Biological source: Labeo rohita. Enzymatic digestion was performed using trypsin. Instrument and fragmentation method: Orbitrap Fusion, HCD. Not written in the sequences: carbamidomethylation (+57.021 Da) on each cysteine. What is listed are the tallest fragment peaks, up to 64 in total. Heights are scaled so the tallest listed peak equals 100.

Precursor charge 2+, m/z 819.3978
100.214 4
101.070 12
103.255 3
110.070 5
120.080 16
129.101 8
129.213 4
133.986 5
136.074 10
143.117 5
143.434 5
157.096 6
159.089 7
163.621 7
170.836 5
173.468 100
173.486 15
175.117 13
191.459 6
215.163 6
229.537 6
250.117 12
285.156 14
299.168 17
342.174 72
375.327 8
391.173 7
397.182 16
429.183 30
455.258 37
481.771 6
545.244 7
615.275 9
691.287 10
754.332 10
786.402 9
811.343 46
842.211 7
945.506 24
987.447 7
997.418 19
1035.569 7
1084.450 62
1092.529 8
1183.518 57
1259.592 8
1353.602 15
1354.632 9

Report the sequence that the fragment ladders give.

Precursor record: m/z 819.3978 | charge 2+ | neutral mass 1636.781 Da.

y series | from C-terminus | start H2O + H+ (19.018):
y1 175.117: +156.099 = R
y ion 754.332: +579.215 = an unresolved gap
y ion 811.343: +57.011 = G
y ion 997.418: +186.075 = W
y ion 1084.450: +87.032 = S
y ion 1183.518: +99.068 = V
Final y -> MH+: 454.27 = an unresolved gap

Reading the b ions from the N-terminus, with a proton (1.007) as the start:
b ion 157.096: +156.089 = possibly R, or G + V
b ion 285.156: +128.060 = Q
b ion 342.174: +57.018 = G
b ion 455.258: +113.084 = L/I

From these steps alone: <156.089>QGLVSWG<579.215>R. L = Leu or Ile.

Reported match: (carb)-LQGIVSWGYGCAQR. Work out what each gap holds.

156.089 Da is (carb)-L, whose residues add up to 156.090.
579.215 Da is YGC(cam)AQ, whose residues add up to 579.211.
Calculated mass 1636.778 Da; observed 1636.781 Da.

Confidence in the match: very likely, 90%
Fragment assignments: 342.17 [b3] | 1084.45 [y9] | 1183.52 [y10] | 811.34 [y7] | 455.26 [b4] | 997.42 [y8] | 299.17 [int(QGI)] | 285.16 [b2] | 175.12 [y1] | 101.07 [Q immonium] | 754.33 [y6] | 136.07 [Y immonium] | 129.10 [a1] | 159.09 [W immonium] | 157.10 [b1]